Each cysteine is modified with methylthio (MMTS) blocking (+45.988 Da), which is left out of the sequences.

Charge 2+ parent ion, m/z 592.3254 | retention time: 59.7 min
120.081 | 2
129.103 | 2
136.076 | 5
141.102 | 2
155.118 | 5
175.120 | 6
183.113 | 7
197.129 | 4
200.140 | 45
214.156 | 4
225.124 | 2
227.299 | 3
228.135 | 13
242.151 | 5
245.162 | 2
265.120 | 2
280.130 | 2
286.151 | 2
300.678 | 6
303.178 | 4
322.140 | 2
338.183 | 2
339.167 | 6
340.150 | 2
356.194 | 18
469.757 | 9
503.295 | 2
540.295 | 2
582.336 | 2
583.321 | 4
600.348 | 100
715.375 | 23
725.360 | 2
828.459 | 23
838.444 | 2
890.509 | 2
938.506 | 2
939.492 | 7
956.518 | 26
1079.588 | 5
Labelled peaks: {"715.375": "y6+", "828.459": "y7+", "956.518": "y8+", "228.135": "b2+", "356.194": "b3+", "129.103": "y1-H2O+", "938.506": "y8-H2O+", "939.492": "y8-NH3+", "469.757": "y8-H2O++", "338.183": "b3-H2O+", "339.167": "b3-NH3+", "200.140": "a2+", "583.321": "p-H2O++", "214.156": "internal-QI-CO", "242.151": "internal-QI"}
Proposed sequence: QVQIQTNQPK
Certainty: very likely
Other candidates: none in contention
Elemental formula: C50H86N16O17
Calculated monoisotopic mass: 1182.6357 Da
Mass error: +0.5 ppm
Cleavages seen: 3 of 9
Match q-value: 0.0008
From protein: DUF7081 domain-containing protein (AN1_LOCUS18139, A0A654FPJ8)
Residues: 209-218
Protein's organism: Arabidopsis thaliana
Order not shown by the fragments: Q1-V2, Q5-K10

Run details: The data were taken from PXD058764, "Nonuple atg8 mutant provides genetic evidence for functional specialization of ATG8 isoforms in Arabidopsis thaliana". Species: Arabidopsis thaliana. Sample details: strain: Col-0; material: seedlings, 7-day-old; extract: streptavidin pull-down of biotinylated proteins, on-bead trypsin digest. Digested with trypsin. Fragmentation was carried out by HCD, with Orbitrap Exploris 480 as the instrument.